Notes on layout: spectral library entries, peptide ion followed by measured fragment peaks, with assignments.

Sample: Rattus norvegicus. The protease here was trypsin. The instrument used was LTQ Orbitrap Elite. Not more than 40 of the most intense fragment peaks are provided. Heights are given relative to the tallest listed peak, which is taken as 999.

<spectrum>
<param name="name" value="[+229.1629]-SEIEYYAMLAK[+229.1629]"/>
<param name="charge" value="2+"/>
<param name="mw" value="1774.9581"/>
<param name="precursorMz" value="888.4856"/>
<mz>136.076 176.160 188.160 230.170 289.208 315.259 317.202 343.254 376.275 418.250 429.089 446.245 447.312 490.325 531.338 559.328 560.397 660.381 688.371 691.436 692.449 762.471 763.487 773.479 774.488 790.467 851.435 852.451 881.031 903.564 925.537 926.557 988.607 1014.498 1015.518 1085.559 1160.692 1216.576 1618.892 1620.937</mz>
<intensity>116 80 70 999 61 151 115 239 543 108 104 393 256 76 108 163 152 73 295 110 69 136 69 61 66 128 230 92 89 65 99 64 80 202 76 246 107 125 97 90</intensity>
<annotation>"immonium Y" "" "" "whole tag" "a1" "" "b1" "" "y1" "a2" "" "b2" "y2" "" "a3" "b3" "y3" "" "b4" "y4" "" "y5" "" "" "" "" "b5" "" "" "" "y6" "" "" "b6" "" "" "" "b8" "" ""</annotation>
</spectrum>
Confidence: high